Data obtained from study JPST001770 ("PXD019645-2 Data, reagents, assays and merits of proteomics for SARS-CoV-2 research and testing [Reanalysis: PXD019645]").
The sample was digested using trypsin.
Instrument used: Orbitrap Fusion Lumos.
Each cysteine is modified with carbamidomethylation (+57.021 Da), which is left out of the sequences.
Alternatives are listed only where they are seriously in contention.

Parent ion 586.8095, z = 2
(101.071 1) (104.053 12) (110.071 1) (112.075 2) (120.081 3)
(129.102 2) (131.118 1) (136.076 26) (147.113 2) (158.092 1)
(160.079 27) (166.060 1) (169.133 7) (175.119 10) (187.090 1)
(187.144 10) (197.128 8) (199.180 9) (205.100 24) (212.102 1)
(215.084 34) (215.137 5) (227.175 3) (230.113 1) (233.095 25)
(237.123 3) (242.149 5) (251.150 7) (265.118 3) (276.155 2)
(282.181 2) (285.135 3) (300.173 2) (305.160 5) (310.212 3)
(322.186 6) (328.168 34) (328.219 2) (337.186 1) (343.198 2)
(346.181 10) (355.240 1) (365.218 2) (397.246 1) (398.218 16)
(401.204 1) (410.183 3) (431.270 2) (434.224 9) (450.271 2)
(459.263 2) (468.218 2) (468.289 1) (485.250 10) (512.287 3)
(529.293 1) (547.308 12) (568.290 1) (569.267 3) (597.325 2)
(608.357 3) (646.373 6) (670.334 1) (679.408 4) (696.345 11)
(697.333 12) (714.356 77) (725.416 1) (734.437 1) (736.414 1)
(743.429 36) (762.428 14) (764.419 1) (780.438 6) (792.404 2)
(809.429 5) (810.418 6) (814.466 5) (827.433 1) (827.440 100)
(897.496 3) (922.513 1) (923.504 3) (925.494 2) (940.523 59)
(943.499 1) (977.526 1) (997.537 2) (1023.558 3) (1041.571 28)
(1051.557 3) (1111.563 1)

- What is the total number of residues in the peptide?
  9 residues in total.

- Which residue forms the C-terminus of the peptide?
  Arginine, i.e. R.

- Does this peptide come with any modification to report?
  Nope.

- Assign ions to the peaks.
  175.119: y1 +R | 322.186: y2 +F | 485.250: y3 +Y | 714.356: y5 +QT | 827.440: y6 +L | 940.523: y7 +I | 1041.571: y8 +T | 233.095: b2 +MT | 346.181: b3 +I | 459.263: b4 +L | 158.092: y1-NH3 | 305.160: y2-NH3 | 568.290: y4-H2O | 569.267: y4-NH3 | 696.345: y5-H2O | 697.333: y5-NH3 | 809.429: y6-H2O | 810.418: y6-NH3 | 922.513: y7-H2O | 923.504: y7-NH3 | 1023.558: y8-H2O | 512.287: y8-H2O++ | 215.084: b2-H2O | 328.168: b3-H2O | 205.100: a2 | 431.270: a4 | 187.144: internal-TI-CO | 197.128: internal-TI-H2O | 199.180: internal-IL-CO | 212.102: internal-QT-H2O | 215.137: internal-TI | 227.175: internal-IL | 230.113: internal-QT | 237.123: internal-TY-CO | 242.149: internal-LQ | 265.118: internal-TY | 343.198: internal-LQT | 101.071: imm Q | 104.053: imm M | 120.081: imm F | 136.076: imm Y

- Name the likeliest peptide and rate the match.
  MTILQTYFR (99%)